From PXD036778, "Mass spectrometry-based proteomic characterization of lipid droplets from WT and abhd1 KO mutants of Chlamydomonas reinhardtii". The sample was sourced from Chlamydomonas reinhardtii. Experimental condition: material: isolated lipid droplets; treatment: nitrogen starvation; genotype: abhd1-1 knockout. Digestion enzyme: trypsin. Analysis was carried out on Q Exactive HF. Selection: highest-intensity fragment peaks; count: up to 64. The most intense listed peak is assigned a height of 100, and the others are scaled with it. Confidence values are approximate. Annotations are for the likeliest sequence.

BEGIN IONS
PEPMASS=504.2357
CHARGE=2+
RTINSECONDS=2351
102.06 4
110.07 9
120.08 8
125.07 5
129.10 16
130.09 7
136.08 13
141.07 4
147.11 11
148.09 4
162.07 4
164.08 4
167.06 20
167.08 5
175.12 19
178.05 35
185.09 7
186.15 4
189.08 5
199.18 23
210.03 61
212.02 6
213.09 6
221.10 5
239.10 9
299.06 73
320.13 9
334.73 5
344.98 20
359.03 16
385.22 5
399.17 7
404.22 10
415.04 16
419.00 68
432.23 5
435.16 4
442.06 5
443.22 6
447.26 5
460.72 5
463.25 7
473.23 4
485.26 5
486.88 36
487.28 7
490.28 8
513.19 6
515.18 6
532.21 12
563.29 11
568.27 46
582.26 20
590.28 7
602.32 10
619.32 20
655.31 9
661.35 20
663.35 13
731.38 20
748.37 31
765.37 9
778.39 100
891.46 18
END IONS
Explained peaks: 175.12 (y1 +R); 490.28 (y4 +AMI); 619.32 (y5 +E); 748.37 (y6 +E); 102.06 (immonium E)
First choice: QMEEAMIR (prob. 0.90)
Calculated monoisotopic mass: 1006.4576 Da
Explained intensity: 8%
Bonds covered: 4 of 7
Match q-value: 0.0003
Species: Chlamydomonas reinhardtii
Measured neutral mass: 1006.457 Da
Residues whose order the peaks leave open: Q1-M2, A5-I7